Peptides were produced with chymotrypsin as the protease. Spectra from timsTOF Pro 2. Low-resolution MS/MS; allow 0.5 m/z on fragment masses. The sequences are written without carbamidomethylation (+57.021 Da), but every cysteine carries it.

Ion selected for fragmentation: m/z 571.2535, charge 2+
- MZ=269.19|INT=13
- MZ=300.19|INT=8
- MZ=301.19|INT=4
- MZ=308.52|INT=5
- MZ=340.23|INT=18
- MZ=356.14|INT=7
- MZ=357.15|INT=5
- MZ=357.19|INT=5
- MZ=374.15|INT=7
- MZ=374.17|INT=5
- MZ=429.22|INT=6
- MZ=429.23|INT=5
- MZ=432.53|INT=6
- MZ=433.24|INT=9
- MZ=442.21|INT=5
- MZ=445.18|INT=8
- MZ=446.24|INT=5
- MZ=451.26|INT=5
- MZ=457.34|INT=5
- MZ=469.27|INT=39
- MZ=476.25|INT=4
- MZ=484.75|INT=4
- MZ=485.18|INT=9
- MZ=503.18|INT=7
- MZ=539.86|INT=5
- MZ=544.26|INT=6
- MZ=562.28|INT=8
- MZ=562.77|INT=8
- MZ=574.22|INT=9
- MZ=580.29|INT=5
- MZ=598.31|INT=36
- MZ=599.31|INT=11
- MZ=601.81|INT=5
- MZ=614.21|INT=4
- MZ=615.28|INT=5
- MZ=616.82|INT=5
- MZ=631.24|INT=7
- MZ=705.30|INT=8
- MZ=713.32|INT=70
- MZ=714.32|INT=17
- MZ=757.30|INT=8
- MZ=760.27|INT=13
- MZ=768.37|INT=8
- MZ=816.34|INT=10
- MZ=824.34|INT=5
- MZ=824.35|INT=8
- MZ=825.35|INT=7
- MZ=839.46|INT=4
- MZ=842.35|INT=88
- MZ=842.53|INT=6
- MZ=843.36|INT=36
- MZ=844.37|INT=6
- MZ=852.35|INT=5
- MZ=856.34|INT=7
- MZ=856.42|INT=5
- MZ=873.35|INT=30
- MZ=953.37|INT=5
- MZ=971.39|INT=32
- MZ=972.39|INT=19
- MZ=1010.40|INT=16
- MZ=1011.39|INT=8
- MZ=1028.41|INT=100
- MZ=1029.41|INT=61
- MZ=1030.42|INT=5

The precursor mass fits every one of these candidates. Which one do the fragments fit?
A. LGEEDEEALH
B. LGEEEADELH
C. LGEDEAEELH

Option A. b and y ions matched to peaks: 13 for A, 9 for B and 9 for C.

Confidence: 99%
Assigned peaks: 269.19 is y2; 300.19 is b3; 340.23 is y3; 429.22 is b4; 451.26 is y4-H2O; 469.27 is y4; 544.26 is b5; 562.28 is precursor-H2O 2+; 580.29 is y5-H2O; 598.31 is y5; 599.31 is y5 iso1; 713.32 is y6; 714.32 is y6 iso1; 824.35 is y7-H2O; 842.35 is y7; 873.35 is b8; 953.37 is y8-H2O; 971.39 is y8; 972.39 is y8 iso1; 1010.40 is y9-H2O; 1011.39 is y9-H2O iso1; 1028.41 is y9; 1029.41 is y9 iso1